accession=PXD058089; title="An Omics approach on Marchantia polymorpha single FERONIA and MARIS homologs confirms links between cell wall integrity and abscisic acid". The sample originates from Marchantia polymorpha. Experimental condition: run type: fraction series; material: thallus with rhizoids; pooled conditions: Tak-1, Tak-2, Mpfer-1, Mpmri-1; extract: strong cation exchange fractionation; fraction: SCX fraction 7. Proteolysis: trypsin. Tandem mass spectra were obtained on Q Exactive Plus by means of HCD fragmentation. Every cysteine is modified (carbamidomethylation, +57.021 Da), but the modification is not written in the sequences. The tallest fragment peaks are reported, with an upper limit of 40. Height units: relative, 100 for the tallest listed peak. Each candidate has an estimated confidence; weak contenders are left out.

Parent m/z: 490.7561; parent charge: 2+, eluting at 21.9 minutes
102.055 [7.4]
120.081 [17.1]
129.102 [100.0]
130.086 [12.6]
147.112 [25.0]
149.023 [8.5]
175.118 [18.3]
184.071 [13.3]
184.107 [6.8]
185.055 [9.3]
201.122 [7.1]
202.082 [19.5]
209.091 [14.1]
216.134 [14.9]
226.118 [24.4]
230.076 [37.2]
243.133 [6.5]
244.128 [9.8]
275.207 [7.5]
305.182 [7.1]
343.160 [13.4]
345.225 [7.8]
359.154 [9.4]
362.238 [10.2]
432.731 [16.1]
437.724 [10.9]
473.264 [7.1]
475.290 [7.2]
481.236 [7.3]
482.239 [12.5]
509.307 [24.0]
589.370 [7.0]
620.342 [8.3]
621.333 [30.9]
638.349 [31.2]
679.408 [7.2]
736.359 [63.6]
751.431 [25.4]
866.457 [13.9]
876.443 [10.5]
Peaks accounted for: 147.112: y1 | 275.207: y2 | 362.238: y3 | 509.307: y4 | 638.349: y5 | 751.431: y6 | 866.457: y7 | 230.076: b2 | 343.160: b3 | 129.102: y1-H2O | 130.086: y1-NH3 | 620.342: y5-H2O | 202.082: a2 | 482.239: parent-NH3++ | 216.134: internal SK | 243.133: internal LE | 102.055: imm(E) | 120.081: imm(F)
Peptide call: NDLEFSKK (0.99)
Monoisotopic mass: 979.4975 Da
Precursor error: +0.2 ppm
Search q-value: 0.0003
From protein: Phosphoglycerate kinase (AXG93_1543s1030, A0A176VXE6)
Location: 227-234
Observed mass: 979.498 Da
Order not shown by the fragments: none